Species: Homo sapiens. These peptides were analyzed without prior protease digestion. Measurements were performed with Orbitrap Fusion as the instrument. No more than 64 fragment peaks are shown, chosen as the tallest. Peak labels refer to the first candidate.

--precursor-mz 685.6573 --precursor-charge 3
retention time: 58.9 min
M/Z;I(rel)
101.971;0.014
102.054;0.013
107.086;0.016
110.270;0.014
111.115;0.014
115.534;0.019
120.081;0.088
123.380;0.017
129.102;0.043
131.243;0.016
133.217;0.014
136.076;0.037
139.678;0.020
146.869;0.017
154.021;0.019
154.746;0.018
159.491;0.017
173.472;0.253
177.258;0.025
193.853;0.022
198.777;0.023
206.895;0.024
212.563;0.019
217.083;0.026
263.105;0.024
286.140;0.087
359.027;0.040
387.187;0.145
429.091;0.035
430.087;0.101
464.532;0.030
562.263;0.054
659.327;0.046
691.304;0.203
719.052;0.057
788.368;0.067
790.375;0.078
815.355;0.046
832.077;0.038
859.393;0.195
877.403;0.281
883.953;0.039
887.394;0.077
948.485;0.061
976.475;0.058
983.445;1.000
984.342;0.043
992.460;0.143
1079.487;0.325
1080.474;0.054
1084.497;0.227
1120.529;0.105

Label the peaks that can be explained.
659.327: y5
788.368: y6
992.460: y8
1079.487: y9
562.263: b4
691.304: b5
790.375: b6
877.403: b7
976.475: b8
1120.529: b10
859.393: b7-H2O
948.485: a8
102.054: E immonium
120.081: F immonium
136.076: Y immonium

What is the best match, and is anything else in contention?
- [Acetyl]-ARYEEVSVSGFEEFHRA: 99%

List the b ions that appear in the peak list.
b4, b5, b6, b7, b8 and b10.

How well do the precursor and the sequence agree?
Calculated m/z: 685.6571; error: +0.3 ppm.